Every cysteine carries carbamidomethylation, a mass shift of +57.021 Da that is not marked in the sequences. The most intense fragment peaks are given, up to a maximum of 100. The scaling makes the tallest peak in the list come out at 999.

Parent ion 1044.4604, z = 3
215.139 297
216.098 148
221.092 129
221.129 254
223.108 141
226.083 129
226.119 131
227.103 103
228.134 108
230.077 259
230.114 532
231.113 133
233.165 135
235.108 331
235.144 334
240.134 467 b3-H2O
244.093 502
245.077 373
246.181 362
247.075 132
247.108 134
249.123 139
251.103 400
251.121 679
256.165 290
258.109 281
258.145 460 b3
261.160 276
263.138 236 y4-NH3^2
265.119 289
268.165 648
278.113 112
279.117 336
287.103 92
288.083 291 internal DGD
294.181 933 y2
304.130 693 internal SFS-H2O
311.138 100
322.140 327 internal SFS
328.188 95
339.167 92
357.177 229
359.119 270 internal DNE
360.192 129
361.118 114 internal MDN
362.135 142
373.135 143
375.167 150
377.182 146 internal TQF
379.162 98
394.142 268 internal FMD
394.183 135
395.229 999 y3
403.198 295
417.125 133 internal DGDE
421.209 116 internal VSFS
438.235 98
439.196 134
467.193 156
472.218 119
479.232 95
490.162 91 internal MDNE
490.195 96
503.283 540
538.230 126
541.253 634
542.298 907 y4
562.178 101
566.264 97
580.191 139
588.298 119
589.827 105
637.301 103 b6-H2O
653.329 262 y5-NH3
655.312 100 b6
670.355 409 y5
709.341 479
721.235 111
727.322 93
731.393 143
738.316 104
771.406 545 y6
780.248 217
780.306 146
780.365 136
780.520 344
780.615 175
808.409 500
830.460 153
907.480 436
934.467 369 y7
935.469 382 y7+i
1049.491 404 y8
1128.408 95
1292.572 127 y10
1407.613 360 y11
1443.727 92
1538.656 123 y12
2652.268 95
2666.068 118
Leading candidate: AVSFSYVDGDEYIFMDNEDYTQFTFK - probable, 90%
Modifications: none; Formula: C144H195N29O48S; Precursor error: +5.2 ppm; Bonds covered: 12 of 25; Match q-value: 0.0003; Taxon: Vibrio anguillarum; Observed mass: 3130.359 Da; Residues whose order the peaks leave open: A1-S3, F4-Y6, V7-F14, N17-E18, F25-K26

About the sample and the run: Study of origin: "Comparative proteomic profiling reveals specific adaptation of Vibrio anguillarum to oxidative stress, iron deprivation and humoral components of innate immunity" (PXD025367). The sample was taken from Vibrio anguillarum. Digestion was done with trypsin. Run on Q Exactive, fragmented with HCD.